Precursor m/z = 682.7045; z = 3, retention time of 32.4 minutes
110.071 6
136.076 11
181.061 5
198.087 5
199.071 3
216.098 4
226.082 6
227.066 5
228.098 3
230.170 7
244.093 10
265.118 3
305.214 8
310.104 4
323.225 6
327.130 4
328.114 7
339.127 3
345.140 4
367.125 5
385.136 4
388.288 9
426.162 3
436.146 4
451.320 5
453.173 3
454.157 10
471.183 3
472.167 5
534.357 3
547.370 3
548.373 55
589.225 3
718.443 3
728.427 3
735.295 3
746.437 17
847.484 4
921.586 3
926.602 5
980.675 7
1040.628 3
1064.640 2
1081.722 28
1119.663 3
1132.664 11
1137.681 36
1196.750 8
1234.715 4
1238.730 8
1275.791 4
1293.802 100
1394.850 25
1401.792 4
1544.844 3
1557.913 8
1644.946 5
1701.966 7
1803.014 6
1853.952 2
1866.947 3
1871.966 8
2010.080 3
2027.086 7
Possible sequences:
* QDTGSYTPDTK(+304.21)PK(+304.21) [almost certain, 99%]
PTMs: a TMTpro tag on K11 and a TMTpro tag on K13
Calculated mass: 2045.0926 Da
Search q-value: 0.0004
Protein: Modulator of VRAC current 1 (Mlc1, D4ABB2)
Position in protein: 53-65
Assigned peaks: 451.320 y1, 548.373 y2, 980.675 y3, 1081.722 y4, 1196.750 y5, 1293.802 y6, 1394.850 y7, 1557.913 y8, 1644.946 y9, 1701.966 y10, 1803.014 y11, 244.093 b2, 345.140 b3, 1275.791 y6-H2O, 226.082 b2-H2O, 227.066 b2-NH3, 327.130 b3-H2O, 328.114 b3-NH3, 385.136 b4-NH3, 471.183 b5-H2O, 472.167 b5-NH3, 735.295 b7-H2O, 216.098 a2, 265.118 internal YT, 534.357 internal TK(+304.21), 746.437 internal PDTK(+304.21), 136.076 Y immonium, 305.214 whole tag

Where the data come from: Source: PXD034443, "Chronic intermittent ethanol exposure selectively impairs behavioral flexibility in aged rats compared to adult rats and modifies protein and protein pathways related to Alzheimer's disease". Sample from Rattus norvegicus. The sample: material: hippocampus; time: young adult (8 weeks old at start); tmt mix: ethanol gavage and water gavage rats; fraction: 19. Proteins were digested with trypsin. Which instrument? Q Exactive HF.